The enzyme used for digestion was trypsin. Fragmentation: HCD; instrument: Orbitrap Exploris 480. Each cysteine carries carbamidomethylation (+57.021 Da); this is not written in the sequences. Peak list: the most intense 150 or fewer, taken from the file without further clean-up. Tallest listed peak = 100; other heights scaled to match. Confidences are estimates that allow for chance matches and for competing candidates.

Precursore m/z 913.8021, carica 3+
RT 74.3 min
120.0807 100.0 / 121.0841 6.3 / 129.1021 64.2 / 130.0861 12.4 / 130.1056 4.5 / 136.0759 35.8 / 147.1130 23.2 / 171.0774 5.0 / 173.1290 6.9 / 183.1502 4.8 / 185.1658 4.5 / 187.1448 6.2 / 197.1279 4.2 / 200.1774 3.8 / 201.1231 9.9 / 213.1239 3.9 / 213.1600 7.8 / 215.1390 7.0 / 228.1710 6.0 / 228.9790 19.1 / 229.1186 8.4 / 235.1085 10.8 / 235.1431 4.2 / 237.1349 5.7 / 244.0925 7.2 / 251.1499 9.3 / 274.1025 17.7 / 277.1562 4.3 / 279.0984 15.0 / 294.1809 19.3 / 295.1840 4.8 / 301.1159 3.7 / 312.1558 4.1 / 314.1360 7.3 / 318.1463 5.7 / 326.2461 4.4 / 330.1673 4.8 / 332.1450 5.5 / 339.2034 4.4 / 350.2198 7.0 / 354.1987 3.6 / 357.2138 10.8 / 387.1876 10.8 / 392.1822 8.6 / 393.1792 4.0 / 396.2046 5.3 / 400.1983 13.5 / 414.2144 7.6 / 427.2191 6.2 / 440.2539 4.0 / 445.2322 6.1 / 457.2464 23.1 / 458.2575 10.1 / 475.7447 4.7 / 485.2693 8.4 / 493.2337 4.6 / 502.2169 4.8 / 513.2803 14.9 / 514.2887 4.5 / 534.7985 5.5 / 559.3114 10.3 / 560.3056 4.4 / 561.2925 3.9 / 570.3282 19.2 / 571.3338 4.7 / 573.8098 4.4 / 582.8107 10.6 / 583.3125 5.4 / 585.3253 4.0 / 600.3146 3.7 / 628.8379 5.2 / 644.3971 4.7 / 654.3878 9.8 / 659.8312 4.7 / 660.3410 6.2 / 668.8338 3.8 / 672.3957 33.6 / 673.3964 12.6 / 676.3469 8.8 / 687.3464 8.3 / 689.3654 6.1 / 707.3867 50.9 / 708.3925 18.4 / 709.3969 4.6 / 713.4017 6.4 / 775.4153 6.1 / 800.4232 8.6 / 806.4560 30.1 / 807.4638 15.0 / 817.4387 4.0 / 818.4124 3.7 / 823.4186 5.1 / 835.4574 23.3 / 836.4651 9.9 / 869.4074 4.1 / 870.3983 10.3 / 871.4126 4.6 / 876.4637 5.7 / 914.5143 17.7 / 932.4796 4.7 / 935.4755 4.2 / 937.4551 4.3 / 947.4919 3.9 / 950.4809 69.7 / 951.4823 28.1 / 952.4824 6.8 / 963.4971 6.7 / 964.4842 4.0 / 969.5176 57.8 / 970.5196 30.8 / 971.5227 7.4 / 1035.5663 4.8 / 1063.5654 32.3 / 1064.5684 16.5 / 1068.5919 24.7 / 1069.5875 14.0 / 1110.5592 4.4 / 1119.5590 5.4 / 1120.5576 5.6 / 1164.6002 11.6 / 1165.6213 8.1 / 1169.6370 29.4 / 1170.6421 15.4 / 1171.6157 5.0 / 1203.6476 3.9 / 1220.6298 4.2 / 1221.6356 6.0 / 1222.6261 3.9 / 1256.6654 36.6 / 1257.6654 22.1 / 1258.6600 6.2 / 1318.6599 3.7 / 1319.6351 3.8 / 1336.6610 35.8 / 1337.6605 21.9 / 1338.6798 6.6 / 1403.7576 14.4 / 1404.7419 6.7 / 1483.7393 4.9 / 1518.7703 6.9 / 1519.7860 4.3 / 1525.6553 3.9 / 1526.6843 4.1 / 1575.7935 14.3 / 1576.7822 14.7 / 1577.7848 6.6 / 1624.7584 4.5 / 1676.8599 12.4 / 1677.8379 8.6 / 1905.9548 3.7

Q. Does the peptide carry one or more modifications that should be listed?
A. No, there is none to report.

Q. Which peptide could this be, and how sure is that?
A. KVETTLYDLTGDFSTVYVHLYFK
Confidence: almost certain
Not ruled out: none

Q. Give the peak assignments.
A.
y(1)	147.1130
y(2)	294.1809
y(3)	457.2464
y(4)	570.3282
y(5)	707.3867
y(5)(2+)	354.1987
y(6)	806.4560
y(7)	969.5176
y(7)(2+)	485.2693
y(8)	1068.5919
y(8)(2+)	534.7985
y(9)	1169.6370
y(9)(2+)	585.3253
y(10)	1256.6654
y(10)(2+)	628.8379
y(11)	1403.7576
y(12)	1518.7703
y(13)	1575.7935
y(14)	1676.8599
b(2)	228.1710
b(3)	357.2138
b(4)	458.2575
b(5)	559.3114
b(6)	672.3957
b(7)	835.4574
b(8)	950.4809
b(8)(2+)	475.7447
b(9)	1063.5654
b(10)	1164.6002
b(10)(2+)	582.8107
b(11)	1221.6356
b(12)	1336.6610
b(12)(2+)	668.8338
b(13)	1483.7393
y(1)-18	129.1021
y(1)-17	130.0861
y(2)-17	277.1562
b(3)-18	339.2034
b(4)-18	440.2539
b(6)-18	654.3878
b(7)-18	817.4387
b(8)-18	932.4796
b(10)-18(2+)	573.8098
b(11)-18	1203.6476
b(12)-18	1318.6599
b(12)-17	1319.6351
b(12)-18(2+)	659.8312
a(2)	200.1774
a(6)	644.3971
a(7)	807.4638
a(9)	1035.5663
internal TV-28	173.1290
internal TL-28	187.1448
internal TL-18	197.1279
internal TV	201.1231
internal TL	215.1390
internal VE	229.1186
internal FS	235.1085
internal VH	237.1349
internal HL	251.1499
internal TGD	274.1025
internal YD	279.0984
internal VET-18	312.1558
internal ETT-18	314.1360
internal VET	330.1673
internal ETT	332.1450
internal VHL	350.2198
internal DLTG	387.1876
internal LYD	392.1822
internal YVH	400.1983
internal HLY	414.2144
internal ETTL	445.2322
internal TLYD	493.2337
internal YVHL	513.2803
Imm-F	120.0807
Imm-Y	136.0759
Imm-F+i	121.0841
y(1)-18+i	130.1056
y(2)+i	295.1840
internal YVHL+i	514.2887
y(4)+i	571.3338
b(10)(2+)+i	583.3125
b(6)+i	673.3964
y(5)+i	708.3925
y(5)+2i	709.3969
b(7)+i	836.4651
b(8)+i	951.4823
b(8)+2i	952.4824
y(7)+i	970.5196
y(7)+2i	971.5227
b(9)+i	1064.5684
y(8)+i	1069.5875
y(9)+i	1170.6421
y(10)+i	1257.6654
y(10)+2i	1258.6600
b(12)+i	1337.6605
y(12)+i	1519.7860

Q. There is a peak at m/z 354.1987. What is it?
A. That's y(5)(2+) at m/z 354.1987, in other words the last 5 residues (HLYFK), charge 2+.

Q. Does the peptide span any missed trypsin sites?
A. Yes; the enzyme missed 1, after K1.

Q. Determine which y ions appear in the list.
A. y1, y2, y3, y4, y5, y6, y7, y8, y9, y10, y11, y12, y13 and y14.